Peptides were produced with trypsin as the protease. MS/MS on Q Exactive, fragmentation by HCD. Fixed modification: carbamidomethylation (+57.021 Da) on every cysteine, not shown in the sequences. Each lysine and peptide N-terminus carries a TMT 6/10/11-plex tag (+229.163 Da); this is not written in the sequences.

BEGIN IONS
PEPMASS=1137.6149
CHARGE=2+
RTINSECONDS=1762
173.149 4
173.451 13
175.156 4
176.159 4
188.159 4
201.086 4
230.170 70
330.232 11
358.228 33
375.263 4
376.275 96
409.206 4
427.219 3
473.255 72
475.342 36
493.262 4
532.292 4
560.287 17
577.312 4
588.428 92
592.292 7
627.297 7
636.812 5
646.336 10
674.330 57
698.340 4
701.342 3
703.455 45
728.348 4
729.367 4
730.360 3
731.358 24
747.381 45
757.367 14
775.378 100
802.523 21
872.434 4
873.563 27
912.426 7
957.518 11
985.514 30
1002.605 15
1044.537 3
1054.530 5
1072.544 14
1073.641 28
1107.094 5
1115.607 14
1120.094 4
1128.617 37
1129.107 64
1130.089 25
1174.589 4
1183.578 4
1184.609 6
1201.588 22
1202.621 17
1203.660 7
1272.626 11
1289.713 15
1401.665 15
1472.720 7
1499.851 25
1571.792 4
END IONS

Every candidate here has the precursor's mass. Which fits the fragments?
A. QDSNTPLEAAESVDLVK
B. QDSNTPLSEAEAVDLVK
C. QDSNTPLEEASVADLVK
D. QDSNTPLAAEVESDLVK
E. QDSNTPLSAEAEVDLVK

B, which is QDSNTPLSEAEAVDLVK.

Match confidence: 0.99
Assigned peaks:
y1: 376.275
y2: 475.342
y3: 588.428
y4: 703.455
y5: 802.523
y6: 873.563
y7: 1002.605
y8: 1073.641
y10: 1289.713
y12: 1499.851
b1: 358.228
b2: 473.255
b3: 560.287
b4: 674.330
b5: 775.378
b6: 872.434
b7: 985.514
b8: 1072.544
b9: 1201.588
b10: 1272.626
b11: 1401.665
b5-H2O: 757.367
b8-H2O: 1054.530
b9-H2O: 1183.578
a1: 330.232
a3: 532.292
a4: 646.336
a5: 747.381
a7: 957.518
precursor-H2O^2: 1128.617
precursor-NH3^2: 1129.107
EA internal: 201.086
PLSE internal: 427.219
PLSEAE internal: 627.297
whole tag: 230.170